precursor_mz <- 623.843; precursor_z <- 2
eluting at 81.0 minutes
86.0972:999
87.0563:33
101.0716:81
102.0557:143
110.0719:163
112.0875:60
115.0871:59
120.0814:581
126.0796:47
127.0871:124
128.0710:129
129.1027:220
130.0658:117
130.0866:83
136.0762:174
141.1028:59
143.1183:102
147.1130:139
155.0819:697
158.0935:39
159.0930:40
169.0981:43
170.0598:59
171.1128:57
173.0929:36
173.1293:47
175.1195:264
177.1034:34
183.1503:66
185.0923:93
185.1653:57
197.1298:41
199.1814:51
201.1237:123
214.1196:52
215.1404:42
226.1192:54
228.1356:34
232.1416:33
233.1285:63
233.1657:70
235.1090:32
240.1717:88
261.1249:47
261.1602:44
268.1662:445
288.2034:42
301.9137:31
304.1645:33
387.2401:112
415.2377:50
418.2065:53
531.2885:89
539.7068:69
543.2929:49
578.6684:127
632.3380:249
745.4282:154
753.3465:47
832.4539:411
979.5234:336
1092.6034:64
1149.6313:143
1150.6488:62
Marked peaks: 175.1195: y1, 304.1645: y2, 418.2065: y3, 531.2885: y4, 632.3380: y5, 745.4282: y6, 832.4539: y7, 979.5234: y8, 1092.6034: y9, 1149.6313: y10, 155.0819: b2, 268.1662: b3, 415.2377: b4, 158.0935: y1-NH3, 127.0871: a2, 240.1717: a3, 387.2401: a4, 143.1183: int(GL-CO), 171.1128: int(GL), 173.1293: int(SL-CO), 197.1298: int(LT-H2O), 201.1237: int(SL), 215.1404: int(LT), 228.1356: int(LN), 233.1657: int(LF-CO), 235.1090: int(FS), 261.1602: int(LF), 86.0972: imm(L/I), 87.0563: imm(N), 102.0557: imm(E), 112.0875: imm(R-NH3), 120.0814: imm(F)
First choice: PGLFSLTLNER (99%)
Modifications: none
Intensity explained: 70%
Bond coverage: 10 of 10
Protein match: Acid ceramidase (ASAH1, Q13510)
Measured neutral mass: 1245.671 Da
Residues whose order the peaks leave open: none

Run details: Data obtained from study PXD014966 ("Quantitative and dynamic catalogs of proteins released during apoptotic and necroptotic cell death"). The sample was taken from Homo sapiens. The sample: treatment: vehicle (DMSO); time: 7 h; method: label-free. Protein cleavage by trypsin. Fragmentation used: HCD.